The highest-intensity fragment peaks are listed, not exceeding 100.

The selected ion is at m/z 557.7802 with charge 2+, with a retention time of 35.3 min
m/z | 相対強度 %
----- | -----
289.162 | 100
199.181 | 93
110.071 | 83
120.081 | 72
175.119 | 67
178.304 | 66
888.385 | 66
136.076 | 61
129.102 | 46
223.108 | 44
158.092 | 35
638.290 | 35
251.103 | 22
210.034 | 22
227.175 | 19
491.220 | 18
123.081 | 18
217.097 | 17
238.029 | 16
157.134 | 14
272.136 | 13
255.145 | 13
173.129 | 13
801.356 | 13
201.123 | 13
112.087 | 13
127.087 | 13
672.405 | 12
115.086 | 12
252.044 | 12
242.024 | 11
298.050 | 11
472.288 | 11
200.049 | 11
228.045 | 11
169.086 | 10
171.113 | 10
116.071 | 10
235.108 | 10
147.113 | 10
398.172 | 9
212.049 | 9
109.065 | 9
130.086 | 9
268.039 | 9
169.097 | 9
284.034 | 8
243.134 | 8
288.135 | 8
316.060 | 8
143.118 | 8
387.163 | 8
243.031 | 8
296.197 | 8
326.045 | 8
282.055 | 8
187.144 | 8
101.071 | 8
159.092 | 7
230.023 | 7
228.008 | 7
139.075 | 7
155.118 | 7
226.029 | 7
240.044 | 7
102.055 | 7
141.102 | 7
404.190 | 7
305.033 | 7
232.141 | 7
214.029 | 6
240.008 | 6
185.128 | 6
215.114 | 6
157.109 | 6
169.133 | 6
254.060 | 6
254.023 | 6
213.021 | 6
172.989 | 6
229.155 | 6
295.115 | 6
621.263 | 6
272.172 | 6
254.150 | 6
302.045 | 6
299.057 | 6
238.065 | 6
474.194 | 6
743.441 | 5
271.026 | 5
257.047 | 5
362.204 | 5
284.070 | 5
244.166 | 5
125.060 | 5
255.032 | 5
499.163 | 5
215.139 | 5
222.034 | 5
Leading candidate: LISYFSDGGR
Certainty: 0.99
Next best: none
Mods: none
Error: +0.3 ppm
Explained intensity: 51%
Bonds covered: 8 of 9
Taxon: Scylla paramamosain
Order not shown by the fragments: none
Identified fragments:
- immonium R-NH3, 112.087
- immonium F, 120.081
- immonium Y, 136.076
- y1-H2O, 157.109
- y1-NH3, 158.092
- int. IS-CO, 173.129
- y1, 175.119
- a2, 199.181
- int. IS, 201.123
- y2-NH3, 215.114
- int. FS-H2O, 217.097
- int. SY-CO, 223.108
- b2, 227.175
- y2, 232.141
- int. FS, 235.108
- int. SY, 251.103
- y3-NH3, 272.136
- y3, 289.162
- b3-H2O, 296.197
- y4-NH3, 387.163
- int. SYF, 398.172
- y4, 404.190
- y5-NH3, 474.194
- y5, 491.220
- y6-NH3, 621.263
- y6, 638.290
- y7, 801.356
- y8, 888.385

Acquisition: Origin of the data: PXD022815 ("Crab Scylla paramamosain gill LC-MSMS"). This sample is of Scylla paramamosain origin. Gill proteins extracted with 8 M urea and sonication, cleaned up, separated by SDS-PAGE in five fractions, in-gel trypsin digestion, fractions pooled; C18 nanoLC with 194 min gradient on Orbitrap Fusion Lumos, DDA HCD; MaxQuant LFQ. Proteins were cut into peptides with trypsin. Mass spectrometer Orbitrap Fusion Lumos, fragmentation HCD.